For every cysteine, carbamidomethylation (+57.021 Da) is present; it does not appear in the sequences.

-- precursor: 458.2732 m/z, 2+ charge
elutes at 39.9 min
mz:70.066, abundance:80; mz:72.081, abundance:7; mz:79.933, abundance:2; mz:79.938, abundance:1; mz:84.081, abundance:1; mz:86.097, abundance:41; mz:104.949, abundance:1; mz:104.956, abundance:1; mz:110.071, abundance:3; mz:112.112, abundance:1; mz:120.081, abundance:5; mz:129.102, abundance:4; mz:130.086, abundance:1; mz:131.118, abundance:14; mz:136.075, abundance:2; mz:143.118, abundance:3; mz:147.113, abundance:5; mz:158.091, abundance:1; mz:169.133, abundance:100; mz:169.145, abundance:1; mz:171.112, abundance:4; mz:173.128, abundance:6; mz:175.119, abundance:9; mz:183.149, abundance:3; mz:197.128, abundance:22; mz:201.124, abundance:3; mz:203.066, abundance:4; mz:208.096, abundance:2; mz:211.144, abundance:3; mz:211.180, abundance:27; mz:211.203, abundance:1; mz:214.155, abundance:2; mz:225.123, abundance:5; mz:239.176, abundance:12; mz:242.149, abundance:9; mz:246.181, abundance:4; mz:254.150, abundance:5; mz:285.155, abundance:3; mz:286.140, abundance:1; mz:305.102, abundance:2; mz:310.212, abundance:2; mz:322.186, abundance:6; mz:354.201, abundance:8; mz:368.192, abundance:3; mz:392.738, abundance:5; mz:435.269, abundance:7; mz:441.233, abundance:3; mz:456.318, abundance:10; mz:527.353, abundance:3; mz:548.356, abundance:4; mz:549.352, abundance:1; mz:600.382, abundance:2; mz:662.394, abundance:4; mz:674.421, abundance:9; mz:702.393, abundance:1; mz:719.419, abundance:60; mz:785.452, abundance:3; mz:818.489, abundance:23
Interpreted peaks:
175.119 y1+ +R
322.186 y2+ +F
435.269 y3+ +L
548.356 y4+ +L
662.394 y5+ +N
719.419 y6+ +G
818.489 y7+ +V
197.128 b2+ +PV
254.150 b3+ +G
368.192 b4+ +N
158.091 y1-NH3+
702.393 y6-NH3+
169.133 a2+
285.155 int. GNL
70.066 Imm-P
72.081 Imm-V
86.097 Imm-L/I
120.081 Imm-F
Ranked matches:
#1 PVGNLLFR, near certain
Elemental formula: C43H70N12O10
Error: -2.1 ppm
Explained intensity: 68%
Bonds covered: 7 of 7
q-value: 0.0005
Protein: Succinyl-CoA:3-ketoacid-coenzyme A transferase (PSYICH_LOCUS3813, A0A9P0G913)
Protein's organism: Psylliodes chrysocephalus

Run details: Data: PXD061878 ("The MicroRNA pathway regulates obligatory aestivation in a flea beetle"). Source species: Psylliodes chrysocephalus. Conditions of this sample: material: whole body, adult females (pool of 4). The proteins were cleaved with trypsin. Instrument = Q Exactive; fragmentation = HCD.